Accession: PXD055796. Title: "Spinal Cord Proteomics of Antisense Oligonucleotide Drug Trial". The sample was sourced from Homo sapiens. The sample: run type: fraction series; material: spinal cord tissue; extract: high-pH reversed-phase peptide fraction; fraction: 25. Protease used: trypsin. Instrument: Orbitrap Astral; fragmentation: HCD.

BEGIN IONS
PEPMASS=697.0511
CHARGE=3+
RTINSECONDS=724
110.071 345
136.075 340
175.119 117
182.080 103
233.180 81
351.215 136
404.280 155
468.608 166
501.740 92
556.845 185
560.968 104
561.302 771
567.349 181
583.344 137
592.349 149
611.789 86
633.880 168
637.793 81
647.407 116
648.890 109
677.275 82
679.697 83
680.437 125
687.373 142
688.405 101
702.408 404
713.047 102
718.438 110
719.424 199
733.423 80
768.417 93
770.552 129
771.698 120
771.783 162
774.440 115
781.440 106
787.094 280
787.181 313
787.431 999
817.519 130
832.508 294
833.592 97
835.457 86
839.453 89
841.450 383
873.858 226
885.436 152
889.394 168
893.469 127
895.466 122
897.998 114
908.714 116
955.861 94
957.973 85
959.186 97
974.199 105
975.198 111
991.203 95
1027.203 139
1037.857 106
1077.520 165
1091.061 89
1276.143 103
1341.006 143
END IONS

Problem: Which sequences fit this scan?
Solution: {"(+304.21)-VYLLYRPGHYDILY": "99%"}

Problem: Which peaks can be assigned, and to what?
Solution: {"702.408": "b9++", "841.450": "b11++", "110.071": "imm H", "136.075": "imm Y", "556.845": "b6++", "567.349": "b2", "633.880": "b8++", "404.280": "b1", "680.437": "b3", "897.998": "b12++", "182.080": "y1"}

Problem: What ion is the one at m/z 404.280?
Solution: m/z 404.280: b1, the first residue (V), charge 1+.

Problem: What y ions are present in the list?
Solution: y1.

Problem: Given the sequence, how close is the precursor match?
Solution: Against the calculated m/z of 697.0529, the error is -2.6 ppm.

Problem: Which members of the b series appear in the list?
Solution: b1, b2, b3, b6, b8, b9, b11 and b12.